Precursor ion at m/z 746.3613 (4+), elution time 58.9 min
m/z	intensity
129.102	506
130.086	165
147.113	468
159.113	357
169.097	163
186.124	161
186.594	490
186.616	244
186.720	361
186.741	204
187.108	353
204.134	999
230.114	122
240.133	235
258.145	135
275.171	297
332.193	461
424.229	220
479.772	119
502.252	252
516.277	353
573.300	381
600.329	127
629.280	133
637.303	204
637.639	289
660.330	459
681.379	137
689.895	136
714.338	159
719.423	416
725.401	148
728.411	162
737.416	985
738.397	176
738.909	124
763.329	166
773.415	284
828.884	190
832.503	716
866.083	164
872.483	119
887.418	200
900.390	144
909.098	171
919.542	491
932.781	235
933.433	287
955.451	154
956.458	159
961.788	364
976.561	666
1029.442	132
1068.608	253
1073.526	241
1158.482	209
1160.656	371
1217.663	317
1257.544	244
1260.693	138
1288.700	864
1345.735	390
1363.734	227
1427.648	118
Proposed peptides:
- VSAEGEARSVSPGVTQAVVEEHCASPEEK | firm, 99%
Chemical formula: C123H200N36O48S | Intensity explained: 35% | Bond coverage: 16 of 28 | Order not shown by the fragments: G5-S9, V10-S11, P12-V14, T15-Q16, A17-V18, A24-S25, P26-E28
Assigned peaks:
129.102	y(1)-H2O
147.113	y(1)
660.330	y(6)
961.788	y(28)(3+)
159.113	a(2)
187.108	b(2)
637.639	y(18)(3+) M+1
502.252	y(4)
1257.544	y(11)
1073.526	b(11)
240.133	b(3)-H2O
932.781	y(27)(3+)
1158.482	y(10)
637.303	y(18)(3+)
887.418	b(9)
828.884	y(15)(2+)
909.098	y(26)(3+)
763.329	y(7)
130.086	y(1)-NH3
866.083	y(25)(3+)
169.097	b(2)-H2O
714.338	y(13)(2+)
955.451	y(18)(2+)
900.390	y(8)
258.145	b(3)
629.280	y(11)(2+)
1029.442	y(9)
1427.648	y(13)

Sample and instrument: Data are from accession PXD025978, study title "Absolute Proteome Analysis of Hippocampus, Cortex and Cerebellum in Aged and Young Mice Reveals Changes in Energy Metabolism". The sample under study is from Mus musculus. Conditions of this sample: strain: C57BL/10J; extract: SDS lysate, MED FASP LysC and trypsin digest. Enzyme: trypsin. Instrument: Q Exactive HF, HCD.